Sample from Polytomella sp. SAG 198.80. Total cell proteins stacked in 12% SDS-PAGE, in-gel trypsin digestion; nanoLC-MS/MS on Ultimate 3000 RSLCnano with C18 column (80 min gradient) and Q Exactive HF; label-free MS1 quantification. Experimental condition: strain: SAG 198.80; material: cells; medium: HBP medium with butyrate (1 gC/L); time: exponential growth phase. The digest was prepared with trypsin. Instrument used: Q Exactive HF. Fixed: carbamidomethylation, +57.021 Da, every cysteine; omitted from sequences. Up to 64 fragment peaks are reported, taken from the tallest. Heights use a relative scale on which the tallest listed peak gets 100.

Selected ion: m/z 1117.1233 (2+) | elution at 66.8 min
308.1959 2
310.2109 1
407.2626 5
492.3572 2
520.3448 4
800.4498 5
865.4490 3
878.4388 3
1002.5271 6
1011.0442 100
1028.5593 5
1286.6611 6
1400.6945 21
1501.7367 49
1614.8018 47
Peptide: LVPPLVITNEEIDEAVAAIAR [near certain, 99%]
Mods: none | Chemical formula: C100H169N25O32 | Calculated mass: 2232.2365 Da | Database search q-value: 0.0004 | From protein: Acetylornithine aminotransferase (A6XGV6) | Position in protein: 160-180 | Residues whose order the peaks leave open: L1-V2, I12-D13, E14-R21
Fragment annotation:
308.1959 2 PPL internal
310.2109 1 b3
407.2626 5 b4
492.3572 2 ?
520.3448 4 b5
800.4498 5 y8
865.4490 3 ?
878.4388 3 ?
1002.5271 6 y19-NH3^2+
1011.0442 100 y19^2+
1028.5593 5 y10
1286.6611 6 y12
1400.6945 21 y13
1501.7367 49 y14
1614.8018 47 y15